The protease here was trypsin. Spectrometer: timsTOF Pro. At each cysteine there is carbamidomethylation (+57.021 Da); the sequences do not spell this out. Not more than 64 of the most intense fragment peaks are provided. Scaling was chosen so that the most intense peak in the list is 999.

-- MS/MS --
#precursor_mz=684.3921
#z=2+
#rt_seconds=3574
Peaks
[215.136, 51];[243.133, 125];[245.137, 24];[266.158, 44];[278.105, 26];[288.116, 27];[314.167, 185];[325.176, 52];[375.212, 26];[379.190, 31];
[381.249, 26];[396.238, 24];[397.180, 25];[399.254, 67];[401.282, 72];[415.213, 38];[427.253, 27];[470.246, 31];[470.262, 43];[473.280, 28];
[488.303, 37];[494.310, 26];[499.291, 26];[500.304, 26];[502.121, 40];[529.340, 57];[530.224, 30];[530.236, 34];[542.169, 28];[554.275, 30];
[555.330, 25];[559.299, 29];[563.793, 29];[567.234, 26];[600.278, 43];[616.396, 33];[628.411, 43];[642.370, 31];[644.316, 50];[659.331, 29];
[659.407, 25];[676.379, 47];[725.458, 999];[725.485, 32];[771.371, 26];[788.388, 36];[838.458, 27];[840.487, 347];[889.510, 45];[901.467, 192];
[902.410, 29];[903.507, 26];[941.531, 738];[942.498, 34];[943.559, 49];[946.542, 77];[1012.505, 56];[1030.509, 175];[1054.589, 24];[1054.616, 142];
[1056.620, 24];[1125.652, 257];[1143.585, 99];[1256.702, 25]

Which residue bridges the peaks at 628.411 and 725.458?
That is a gap of 97.047, so it matches proline (P) (residue mass 97.053).

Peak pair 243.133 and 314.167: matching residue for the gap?
That is a gap of 71.034, so it matches alanine (A) (residue mass 71.037).

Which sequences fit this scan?
LEAITDPVQLLR
Certainty: 0.99

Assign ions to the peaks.
m/z 215.136: a2
m/z 243.133: b2
m/z 314.167: b3
m/z 399.254: a4
m/z 401.282: y3
m/z 415.213: internal-EAIT
m/z 427.253: b4
m/z 529.340: y4
m/z 628.411: y5
m/z 725.458: y6
m/z 840.487: y7
m/z 941.531: y8
m/z 1054.616: y9
m/z 1125.652: y10

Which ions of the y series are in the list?
y3, y4, y5, y6, y7, y8, y9 and y10.

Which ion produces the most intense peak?
The ion y6 accounts for m/z 725.458: the last 6 residues (PVQLLR), charge 1+.